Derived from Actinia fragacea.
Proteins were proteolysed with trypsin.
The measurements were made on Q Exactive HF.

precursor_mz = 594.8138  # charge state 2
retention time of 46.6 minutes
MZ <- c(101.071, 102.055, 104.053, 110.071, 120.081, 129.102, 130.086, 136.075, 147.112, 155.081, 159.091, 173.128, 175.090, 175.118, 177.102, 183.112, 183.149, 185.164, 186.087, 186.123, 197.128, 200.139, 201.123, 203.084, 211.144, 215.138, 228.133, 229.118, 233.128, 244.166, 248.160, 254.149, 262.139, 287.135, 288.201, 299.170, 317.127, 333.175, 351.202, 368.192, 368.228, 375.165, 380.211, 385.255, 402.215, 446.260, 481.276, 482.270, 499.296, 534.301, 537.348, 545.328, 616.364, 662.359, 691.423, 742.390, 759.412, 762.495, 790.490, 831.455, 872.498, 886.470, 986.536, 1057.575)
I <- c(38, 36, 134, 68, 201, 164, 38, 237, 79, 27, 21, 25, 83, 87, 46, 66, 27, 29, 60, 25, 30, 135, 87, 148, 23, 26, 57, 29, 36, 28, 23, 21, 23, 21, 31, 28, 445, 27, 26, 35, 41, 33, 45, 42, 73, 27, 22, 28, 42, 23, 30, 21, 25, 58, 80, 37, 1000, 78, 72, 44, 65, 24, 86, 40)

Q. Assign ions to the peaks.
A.
  175.12 y1 +R
  288.20 y2 +I
  385.26 y3 +P
  499.30 y4 +N
  662.36 y5 +Y
  759.41 y6 +P
  380.21 y6^2+
  872.50 y7 +I
  986.54 y8 +N
  1057.58 y9 +A
  203.08 b2 +MA
  317.13 b3 +N
  368.23 y3-NH3
  482.27 y4-NH3
  742.39 y6-NH3
  175.09 a2
  183.15 internal IP-CO
  186.09 internal AN
  200.14 internal NI-CO
  211.14 internal IP
  228.13 internal NI
  299.17 internal ANI
  375.17 internal PYN
  104.05 M immonium
  136.08 Y immonium

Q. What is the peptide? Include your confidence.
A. MANIPYNPIR - 99%

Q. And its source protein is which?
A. Failed axon connections homolog (LOC116300836, A0A6P8IG45, Actinia tenebrosa), residues 32 to 41.

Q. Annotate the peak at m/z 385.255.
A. The ion y3 gives the peak at m/z 385.255; it corresponds to the last 3 residues (PIR), charge 1+.

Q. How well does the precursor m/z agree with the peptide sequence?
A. That is an error of +0.8 ppm, since the calculated m/z is 594.8133.

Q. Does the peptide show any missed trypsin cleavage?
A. It has none.